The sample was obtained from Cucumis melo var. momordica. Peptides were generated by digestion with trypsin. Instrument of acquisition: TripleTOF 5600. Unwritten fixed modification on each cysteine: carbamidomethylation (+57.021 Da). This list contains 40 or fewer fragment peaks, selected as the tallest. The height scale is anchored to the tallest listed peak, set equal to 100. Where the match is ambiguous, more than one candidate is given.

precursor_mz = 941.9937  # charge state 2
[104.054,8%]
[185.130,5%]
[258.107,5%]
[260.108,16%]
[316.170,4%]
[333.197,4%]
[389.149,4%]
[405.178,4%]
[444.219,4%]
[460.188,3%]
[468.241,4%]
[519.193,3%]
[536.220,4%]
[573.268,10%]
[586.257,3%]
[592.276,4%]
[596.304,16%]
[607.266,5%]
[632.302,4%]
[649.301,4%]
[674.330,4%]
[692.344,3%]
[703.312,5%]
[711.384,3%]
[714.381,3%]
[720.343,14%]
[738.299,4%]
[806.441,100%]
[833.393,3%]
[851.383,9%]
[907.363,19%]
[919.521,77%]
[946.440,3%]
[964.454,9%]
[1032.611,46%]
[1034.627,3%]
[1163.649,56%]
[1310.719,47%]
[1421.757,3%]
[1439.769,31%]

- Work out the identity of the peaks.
  m/z 468.24: y4
m/z 596.30: y6 +GA
m/z 806.44: y8 +PI
m/z 919.52: y9 +L
m/z 1032.61: y10 +I
m/z 1163.65: y11 +M
m/z 1310.72: y12 +F
m/z 1439.77: y13 +E
m/z 185.13: b2 +LA
m/z 316.17: b3 +M
m/z 444.22: b4 +Q
m/z 573.27: b5 +E
m/z 720.34: b6 +F
m/z 851.38: b7 +M
m/z 964.45: b8 +I
m/z 1421.76: y13-H2O
m/z 711.38: y13-H2O²⁺
m/z 703.31: b6-NH3
m/z 946.44: b8-H2O
m/z 692.34: a6
m/z 258.11: internal QE
m/z 260.11: internal MQ
m/z 389.15: internal MQE
m/z 405.18: internal QEF
m/z 460.19: internal AMQE
m/z 536.22: internal MQEF
m/z 104.05: Imm-M

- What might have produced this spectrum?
  - LAMQEFMILPIGASSFK (confidence 99%)

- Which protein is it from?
  phosphopyruvate hydratase (E5676_scaffold202G00980, A0A5D3C894), residues 168 to 184 (other genes whose proteins hold it: 1).

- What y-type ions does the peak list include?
  y4, y6, y8, y9, y10, y11, y12 and y13.